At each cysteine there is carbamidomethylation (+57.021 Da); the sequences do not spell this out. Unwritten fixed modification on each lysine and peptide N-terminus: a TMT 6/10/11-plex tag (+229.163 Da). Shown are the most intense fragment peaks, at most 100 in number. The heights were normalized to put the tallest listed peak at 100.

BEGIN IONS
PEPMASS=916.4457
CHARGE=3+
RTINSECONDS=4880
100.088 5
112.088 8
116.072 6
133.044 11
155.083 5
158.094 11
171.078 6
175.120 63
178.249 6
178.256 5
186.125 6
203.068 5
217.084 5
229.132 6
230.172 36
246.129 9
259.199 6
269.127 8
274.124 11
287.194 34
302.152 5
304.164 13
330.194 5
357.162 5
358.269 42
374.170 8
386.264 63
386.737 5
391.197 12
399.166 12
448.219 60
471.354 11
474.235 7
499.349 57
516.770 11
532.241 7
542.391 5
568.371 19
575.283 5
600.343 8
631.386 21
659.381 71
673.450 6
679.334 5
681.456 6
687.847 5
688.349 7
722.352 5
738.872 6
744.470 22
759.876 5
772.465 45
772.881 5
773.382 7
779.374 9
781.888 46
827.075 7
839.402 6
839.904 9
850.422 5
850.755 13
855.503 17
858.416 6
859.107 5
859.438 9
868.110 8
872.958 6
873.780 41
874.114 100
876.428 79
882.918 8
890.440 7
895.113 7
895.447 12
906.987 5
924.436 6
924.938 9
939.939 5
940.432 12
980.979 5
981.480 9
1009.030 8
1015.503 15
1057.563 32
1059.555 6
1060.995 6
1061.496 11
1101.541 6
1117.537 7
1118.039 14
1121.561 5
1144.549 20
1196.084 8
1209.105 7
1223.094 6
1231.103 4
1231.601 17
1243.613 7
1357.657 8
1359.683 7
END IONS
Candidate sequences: {"GVLCLM[+15.9949]SDSTNVERPGFTM[+15.9949]SER": 0.99}
Mods: oxidation on M6 and oxidation on M19
Formula: C110[13C]4H188N31[15N]O40S3
Cleavages seen: 10 of 21
Organism: Desulfitobacterium hafniense
Measured neutral mass: 2746.315 Da
Order taken from the database: M6-D8, S9-R14, P15-M19
Fragment annotation: 175.120 [y(1)+] | 304.164 [y(2)+] | 391.197 [y(3)+] | 940.432 [y(8)+] | 287.194 [b(1)+] | 386.264 [b(2)+] | 499.349 [b(3)+] | 659.381 [b(4)+] | 772.465 [b(5)+] | 1121.561 [b(8)+] | 158.094 [y(1)-NH3+] | 374.170 [y(3)-NH3+] | 474.235 [y(4)-CH4SO+] | 575.283 [y(5)-CH4SO+] | 722.352 [y(6)-CH4SO+] | 779.374 [y(7)-CH4SO+] | 876.428 [y(8)-CH4SO+] | 855.503 [b(6)-CH4SO+] | 1057.563 [b(8)-CH4SO+] | 1359.683 [b(11)-CH4SO+] | 895.447 [b(14)-H2O++] | 259.199 [a(1)+] | 358.269 [a(2)+] | 471.354 [a(3)+] | 631.386 [a(4)+] | 744.470 [a(5)+] | 895.113 [precursor-CH4SO+++] | 302.152 [internal PGF] | 112.088 [immonium R-NH3] | 133.044 [immonium C(cam)] | 230.172 [intact tag]

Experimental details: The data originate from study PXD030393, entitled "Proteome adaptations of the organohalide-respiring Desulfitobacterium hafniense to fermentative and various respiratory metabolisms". Organism(s): Desulfitobacterium hafniense DCB-2. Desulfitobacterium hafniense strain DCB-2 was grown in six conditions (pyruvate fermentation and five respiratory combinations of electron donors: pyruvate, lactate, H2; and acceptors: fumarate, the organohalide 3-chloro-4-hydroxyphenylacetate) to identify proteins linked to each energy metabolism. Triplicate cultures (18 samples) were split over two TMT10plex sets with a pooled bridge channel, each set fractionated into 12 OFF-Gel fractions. The sample: strain: DCB-2; material: cells; extract: OFF-Gel peptide fraction; fraction: 02. The proteins had been digested by trypsin. Acquisition: HCD on Orbitrap Fusion Lumos.